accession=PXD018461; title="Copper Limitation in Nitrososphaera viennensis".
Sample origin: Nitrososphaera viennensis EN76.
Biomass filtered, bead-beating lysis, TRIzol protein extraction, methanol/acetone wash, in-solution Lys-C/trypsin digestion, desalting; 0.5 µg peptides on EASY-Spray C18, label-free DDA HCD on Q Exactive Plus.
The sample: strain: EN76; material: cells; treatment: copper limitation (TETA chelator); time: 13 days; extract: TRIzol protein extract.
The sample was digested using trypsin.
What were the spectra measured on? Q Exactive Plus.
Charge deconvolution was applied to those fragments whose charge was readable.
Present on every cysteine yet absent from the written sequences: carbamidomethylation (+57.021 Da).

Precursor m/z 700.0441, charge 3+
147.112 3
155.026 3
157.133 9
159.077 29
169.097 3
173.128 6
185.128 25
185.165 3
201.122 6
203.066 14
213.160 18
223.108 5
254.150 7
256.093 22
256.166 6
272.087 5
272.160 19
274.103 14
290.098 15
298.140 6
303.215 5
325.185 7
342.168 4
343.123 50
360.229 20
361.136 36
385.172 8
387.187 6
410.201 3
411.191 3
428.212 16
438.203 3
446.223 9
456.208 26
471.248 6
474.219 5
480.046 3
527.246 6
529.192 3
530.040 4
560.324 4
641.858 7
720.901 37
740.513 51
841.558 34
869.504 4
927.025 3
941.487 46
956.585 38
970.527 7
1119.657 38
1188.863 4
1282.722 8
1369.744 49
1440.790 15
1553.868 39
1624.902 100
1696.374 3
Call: ASDSIALASYYDTPIKVRK, very high, 99%
Modified residues: none; Elemental formula: C94H152N24O30; Calculated mass: 2097.1106 Da; Error: -0.1 ppm; Intensity explained: 81%; Protein match: DUF151 domain-containing protein (NVIE_015550, A0A060HGT0); Residues the ladder does not order: A1-S2, P14-V17
Fragment assignments: 147.112 y1, 157.133 IA-CO internal, 159.077 b2, 173.128 SI-CO internal, 185.128 IA internal, 201.122 SI internal, 203.066 SD internal, 254.150 SIA-H2O internal, 256.093 b3-H2O, 256.166 ALA internal, 272.087 SDS-H2O internal, 272.160 SIA internal, 274.103 b3, 290.098 SDS internal, 303.215 y2, 343.123 b4-H2O, 361.136 b4, 387.187 DSIA internal, 446.223 a5, 456.208 b5-H2O, 474.219 b5, 527.246 b6-H2O, 529.192 SYYD internal, 560.324 y9(2+), 641.858 y10(2+), 720.901 y12(2+), 740.513 y6, 841.558 y7, 869.504 y15(2+), 956.585 y8, 970.527 y17(2+), 1119.657 y9, 1282.722 y10, 1369.744 y11, 1440.790 y12, 1553.868 y13, 1624.902 y14